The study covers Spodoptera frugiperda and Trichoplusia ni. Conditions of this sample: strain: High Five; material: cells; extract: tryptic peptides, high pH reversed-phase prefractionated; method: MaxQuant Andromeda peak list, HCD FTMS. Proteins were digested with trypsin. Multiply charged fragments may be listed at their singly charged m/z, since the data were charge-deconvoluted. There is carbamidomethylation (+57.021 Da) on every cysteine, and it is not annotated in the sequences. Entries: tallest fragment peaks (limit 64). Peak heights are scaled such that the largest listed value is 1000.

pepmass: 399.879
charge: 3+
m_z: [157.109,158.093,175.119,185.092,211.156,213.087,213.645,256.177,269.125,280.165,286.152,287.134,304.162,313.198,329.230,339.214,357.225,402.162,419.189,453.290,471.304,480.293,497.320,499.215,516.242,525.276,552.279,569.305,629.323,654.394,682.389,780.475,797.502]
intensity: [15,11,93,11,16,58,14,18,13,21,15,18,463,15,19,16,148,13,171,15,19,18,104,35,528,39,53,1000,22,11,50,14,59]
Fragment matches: 175.12 y1 +R; 304.16 y2 +E; 419.19 y3 +D; 516.24 y4 +P; 629.32 y5 +L; 256.18 b2 +RV; 357.23 b3 +T; 569.31 b5 +PD; 682.39 b6 +L; 157.11 y1-H2O; 158.09 y1-NH3; 286.15 y2-H2O; 287.13 y2-NH3; 402.16 y3-NH3; 499.22 y4-NH3; 339.21 b3-H2O; 552.28 b5-NH3; 329.23 a3; 654.39 a6; 185.09 int(PD-CO); 213.09 int(PD)
Putative IDs: {"RVTPDLPDER": "firm"}
Share of listed intensity explained: 89%
Bonds covered: 7 of 9
From protein: Fragile X mental retardation syndrome-related protein 1 (LOC113496729, A0A7E5VU29)
Protein positions: 418-427
Organism: Trichoplusia ni
Precursor neutral mass: 1196.615 Da
Stretches of unproven order: R1-V2, P4-D5